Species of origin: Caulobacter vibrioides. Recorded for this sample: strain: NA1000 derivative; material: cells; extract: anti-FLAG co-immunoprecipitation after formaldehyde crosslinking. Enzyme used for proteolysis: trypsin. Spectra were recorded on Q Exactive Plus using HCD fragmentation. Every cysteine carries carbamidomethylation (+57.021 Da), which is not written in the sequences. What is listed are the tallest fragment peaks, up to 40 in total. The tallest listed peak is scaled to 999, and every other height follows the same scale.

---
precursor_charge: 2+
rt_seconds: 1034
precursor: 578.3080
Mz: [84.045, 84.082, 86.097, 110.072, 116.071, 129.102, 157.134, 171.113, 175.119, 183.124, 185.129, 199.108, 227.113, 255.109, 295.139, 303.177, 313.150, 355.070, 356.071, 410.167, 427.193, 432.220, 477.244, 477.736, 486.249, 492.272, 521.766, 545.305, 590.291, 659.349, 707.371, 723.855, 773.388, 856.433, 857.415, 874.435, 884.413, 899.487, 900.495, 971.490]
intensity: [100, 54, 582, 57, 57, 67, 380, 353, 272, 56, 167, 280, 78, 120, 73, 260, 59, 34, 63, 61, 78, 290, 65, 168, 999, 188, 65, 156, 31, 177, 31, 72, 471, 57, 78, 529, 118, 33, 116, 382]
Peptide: LAPTNNIEGAR (confidence 99%)
Mods: none | Precursor mass error: -2.5 ppm | Share of listed intensity explained: 83% | Bond coverage: 9 of 10 | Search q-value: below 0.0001 | Residues whose order the peaks leave open: G9-A10
What each peak is:
- y9++, 486.249
- imm. L/I, 86.097
- y8+, 874.435
- y7+, 773.388
- y9+, 971.490
- a2+, 157.134
- internal PT-CO, 171.113
- y4+, 432.220
- internal PT, 199.108
- y1+, 175.119
- y3+, 303.177
- y6+, 659.349
- y9-NH3++, 477.736
- b2+, 185.129
- y5+, 545.305
- imm. E-H2O, 84.045
- y8-NH3+, 857.415
- internal PTNN, 427.193
- internal PTN-H2O, 295.139
- y10++, 521.766
- y9-H2O++, 477.244
- internal PTN, 313.150
- y8-H2O+, 856.433
- b7-NH3+, 707.371